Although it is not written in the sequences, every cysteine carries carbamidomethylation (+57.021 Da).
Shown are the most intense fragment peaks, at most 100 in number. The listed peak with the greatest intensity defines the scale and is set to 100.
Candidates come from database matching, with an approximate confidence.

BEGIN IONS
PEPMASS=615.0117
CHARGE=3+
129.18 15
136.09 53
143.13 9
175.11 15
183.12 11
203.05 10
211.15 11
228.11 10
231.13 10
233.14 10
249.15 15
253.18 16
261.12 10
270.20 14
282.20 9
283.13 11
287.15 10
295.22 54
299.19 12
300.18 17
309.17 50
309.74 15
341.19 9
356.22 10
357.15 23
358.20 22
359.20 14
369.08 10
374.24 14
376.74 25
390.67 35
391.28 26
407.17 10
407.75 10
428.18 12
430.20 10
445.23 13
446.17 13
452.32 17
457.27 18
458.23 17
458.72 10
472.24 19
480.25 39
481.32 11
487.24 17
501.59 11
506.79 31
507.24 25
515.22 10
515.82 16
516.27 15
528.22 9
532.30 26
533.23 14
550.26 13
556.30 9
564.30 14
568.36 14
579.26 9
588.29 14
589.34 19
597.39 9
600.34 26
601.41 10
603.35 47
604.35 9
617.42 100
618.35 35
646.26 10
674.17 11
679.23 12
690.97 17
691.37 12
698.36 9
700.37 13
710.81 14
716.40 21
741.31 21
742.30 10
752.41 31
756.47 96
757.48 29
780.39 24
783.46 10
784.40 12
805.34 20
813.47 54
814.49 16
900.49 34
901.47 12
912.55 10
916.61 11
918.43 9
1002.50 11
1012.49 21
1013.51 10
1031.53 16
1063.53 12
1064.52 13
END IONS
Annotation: y(3) +QVK = 374.24; y(4) +A = 445.23; y(5) +S = 532.30; y(6) +A = 603.35; y(7) +I = 716.40; y(8) +P = 813.47; y(8)²⁺ = 407.17; y(9) +S = 900.49; y(10) +Y = 1063.53; b(2) +LR = 270.20; b(4) +PI = 480.25; b(5) +H = 617.42; b(5)²⁺ = 309.17; b(6) +Y = 780.39; b(6)²⁺ = 390.67; b(7)²⁺ +Y = 472.24; b(8)²⁺ +S = 515.82; b(9)²⁺ +P = 564.30; y(2)-H2O = 228.11; y(3)-H2O = 356.22; y(3)-NH3 = 357.15; y(4)-NH3 = 428.18; y(5)-NH3 = 515.22; y(7)-H2O = 698.36; b(2)-NH3 = 253.18; b(5)-NH3 = 600.34; b(8)-H2O²⁺ = 506.79; a(6) = 752.41; imm. Y = 136.09; b(4) 13C = 481.32; b(5)-NH3 13C = 601.41; y(6) 13C = 604.35; b(5) 13C = 618.35; y(8) 13C = 814.49; y(9) 13C = 901.47
Putative peptide: LRPIHYYSPIASAQVK
Posterior probability: 99%
PTMs: none | Elemental formula: C86H135N23O22 | Monoisotopic mass: 1842.0152 Da | Precursor mass error: -1.0 ppm | Explained intensity: 46% | Protein match: 3-phosphoshikimate 1-carboxyvinyltransferase (aroA, Q10VA4) | Species: Trichodesmium erythraeum | Neutral mass: 1842.013 Da | Order taken from the database: L1-R2, P3-I4, Q14-K16

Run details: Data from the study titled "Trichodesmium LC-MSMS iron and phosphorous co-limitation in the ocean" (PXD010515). Species of origin: Trichodesmium erythraeum IMS101. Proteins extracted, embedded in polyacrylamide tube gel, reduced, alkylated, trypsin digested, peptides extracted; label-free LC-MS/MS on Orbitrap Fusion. The sample: strain: IMS101. Protease: trypsin. What were the spectra measured on? Orbitrap Fusion. Fragment masses are of low resolution, good to about 0.5 m/z.